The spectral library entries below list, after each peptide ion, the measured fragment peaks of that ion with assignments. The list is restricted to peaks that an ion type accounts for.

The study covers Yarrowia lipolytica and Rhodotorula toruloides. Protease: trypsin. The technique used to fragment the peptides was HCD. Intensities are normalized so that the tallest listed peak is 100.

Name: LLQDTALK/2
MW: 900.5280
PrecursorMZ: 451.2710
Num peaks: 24
129.101 4 y1-H2O
130.086 3 y1-NH3
147.112 8 y1
199.180 73 a2
227.175 16 b2
242.149 2 LQ internal
244.093 2 QD internal
260.197 4 y2
270.109 3 DTA-H2O internal
288.117 2 DTA internal
329.182 5 y6-H2O^2+
331.236 3 y3
345.139 2 QDT internal
357.176 2 LQD internal
386.216 3 y7-NH3^2+
394.729 8 y7^2+
416.178 4 QDTA internal
432.281 13 y4
547.308 22 y5
642.344 2 b6
657.358 13 y6-H2O
658.340 33 y6-NH3
675.367 100 y6
788.451 38 y7
Confidence: 99%